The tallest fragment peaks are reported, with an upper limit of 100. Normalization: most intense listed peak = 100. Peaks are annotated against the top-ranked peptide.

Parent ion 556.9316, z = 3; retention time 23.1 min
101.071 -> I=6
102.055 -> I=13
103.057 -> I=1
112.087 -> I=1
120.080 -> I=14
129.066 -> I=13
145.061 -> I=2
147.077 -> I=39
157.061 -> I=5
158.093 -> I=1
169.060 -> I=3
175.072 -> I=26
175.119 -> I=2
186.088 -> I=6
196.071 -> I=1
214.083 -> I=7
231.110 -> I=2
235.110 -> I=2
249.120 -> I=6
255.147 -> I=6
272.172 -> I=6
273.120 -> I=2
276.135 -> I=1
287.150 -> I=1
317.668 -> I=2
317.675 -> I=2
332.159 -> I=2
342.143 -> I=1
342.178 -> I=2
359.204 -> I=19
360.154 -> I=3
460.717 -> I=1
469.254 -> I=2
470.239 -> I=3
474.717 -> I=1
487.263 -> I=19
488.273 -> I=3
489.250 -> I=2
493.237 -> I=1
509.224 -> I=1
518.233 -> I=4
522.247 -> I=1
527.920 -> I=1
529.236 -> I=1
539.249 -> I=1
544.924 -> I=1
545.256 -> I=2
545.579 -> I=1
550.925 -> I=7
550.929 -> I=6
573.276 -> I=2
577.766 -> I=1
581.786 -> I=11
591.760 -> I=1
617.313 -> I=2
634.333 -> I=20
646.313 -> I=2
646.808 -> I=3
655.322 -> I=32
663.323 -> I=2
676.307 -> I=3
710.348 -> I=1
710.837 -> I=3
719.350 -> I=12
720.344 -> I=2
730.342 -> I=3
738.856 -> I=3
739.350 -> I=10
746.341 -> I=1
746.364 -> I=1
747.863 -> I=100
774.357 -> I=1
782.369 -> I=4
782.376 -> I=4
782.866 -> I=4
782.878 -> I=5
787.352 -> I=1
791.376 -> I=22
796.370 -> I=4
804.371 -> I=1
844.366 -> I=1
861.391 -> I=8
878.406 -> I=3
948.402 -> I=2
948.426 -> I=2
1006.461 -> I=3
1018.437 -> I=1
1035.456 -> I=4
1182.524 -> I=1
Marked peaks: imm(Q) at 101.071, imm(E) at 102.055, imm(E) isotope at 103.057, imm(R-NH3) at 112.087, imm(F) at 120.080, int SG at 145.061, a2 at 147.077, b2-H2O at 157.061, y1-NH3 at 158.093, b2 at 175.072, y1 at 175.119, int GQ at 186.088, b3-H2O at 214.083, y2-NH3 at 255.147, y2 at 272.172, int SGQ at 273.120, int QF at 276.135, y5²⁺ at 317.668, b6²⁺ at 332.159, b4-H2O at 342.143, y3-NH3 at 342.178, y3 at 359.204, b4 at 360.154, b8²⁺ at 460.717, y4-H2O at 469.254, y4-NH3 at 470.239, y4 at 487.263, y4 isotope at 488.273, b9-H2O²⁺ at 509.224, b9²⁺ at 518.233, y13³⁺ at 527.920, int RQED at 529.236, precursor-H2O³⁺ at 550.925, y9-NH3²⁺ at 573.276, y9²⁺ at 581.786, b10²⁺ at 591.760, y5-NH3 at 617.313, y5 at 634.333, y10²⁺ at 655.322, b6 at 663.323, y11-H2O²⁺ at 710.348, y11-NH3²⁺ at 710.837, y11²⁺ at 719.350, b7-NH3 at 774.357, y13-H2O²⁺ at 782.369, y13-NH3²⁺ at 782.866, y13-H2O²⁺ isotope at 782.878, b7 at 791.376, y7-NH3 at 861.391, y7 at 878.406, y8 at 1006.461, b9-NH3 at 1018.437, b9 at 1035.456, b10 at 1182.524
Peptide call: SSGQFRQEDFQSPR - almost certain, 99%
Mods: none
Precursor error: +4.7 ppm
Bonds covered: 13 of 13
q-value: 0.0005

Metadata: Sample organism: Vitis vinifera. Experimental condition: material: leaf apoplastic fluid; extract: apoplastic proteins, methanol/ammonium acetate precipitated, in-gel trypsin digest. Digested with trypsin. The instrument in this experiment was TripleTOF 6600.